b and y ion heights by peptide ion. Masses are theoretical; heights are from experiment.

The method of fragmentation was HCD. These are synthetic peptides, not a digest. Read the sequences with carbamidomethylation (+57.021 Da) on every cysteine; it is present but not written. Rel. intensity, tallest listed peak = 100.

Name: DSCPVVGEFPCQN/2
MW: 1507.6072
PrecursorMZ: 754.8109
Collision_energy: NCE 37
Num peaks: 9
133.061 80 y1
203.066 13 b2
261.119 36 y2
363.097 45 b3
421.150 26 y3
460.150 18 b4
518.203 100 y4
559.218 19 b5
665.271 27 y5

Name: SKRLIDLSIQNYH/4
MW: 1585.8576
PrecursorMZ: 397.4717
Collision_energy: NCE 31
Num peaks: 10
156.077 100 y1
305.187 3 b8 3+
319.140 11 y2
357.219 14 b6 2+
413.761 5 b7 2+
433.183 9 y3
457.277 13 b8 2+
561.242 5 y4
713.430 8 b6
913.547 6 b8

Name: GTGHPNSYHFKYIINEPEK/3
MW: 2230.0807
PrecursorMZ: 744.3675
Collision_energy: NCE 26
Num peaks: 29
147.113 6 y1
353.157 27 b4
373.208 17 y3
476.207 14 b9 2+
502.251 2 y4
549.741 12 b10 2+
567.314 5 y9 2+
613.789 25 b11 2+
616.294 6 y5
640.848 6 y10 2+
695.320 7 b12 2+
709.377 5 y11 2+
729.378 10 y6
751.862 7 b13 2+
808.404 4 b14 2+
814.348 3 b8
842.462 11 y7
865.426 5 b15 2+
891.446 3 y14 2+
929.947 15 b16 2+
939.973 100 y15 2+
951.407 9 b9
1005.525 22 y8
1008.502 3 y16 2+
1037.013 2 y17 2+
1042.995 6 b18 2+
1098.475 3 b10
1133.620 10 y9
1280.688 4 y10

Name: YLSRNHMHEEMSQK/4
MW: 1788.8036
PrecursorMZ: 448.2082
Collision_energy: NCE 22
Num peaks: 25
147.113 3 y1
247.126 1 y4 2+
275.171 1 y2
277.155 5 b2
347.168 1 b8 3+
362.203 5 y3
376.168 1 y6 2+
386.198 1 b6 2+
390.182 2 b9 3+
433.196 9 b10 3+
444.698 5 y7 2+
493.244 6 y4
505.226 100 y12 3+
505.887 34 b12 3+
510.218 3 y8 2+
520.248 7 b8 2+
542.921 62 y13 3+
584.769 2 b9 2+
622.286 2 y5
649.291 5 b10 2+
714.811 2 b11 2+
751.329 2 y6
758.327 2 b12 2+
888.388 1 y7
902.430 1 b7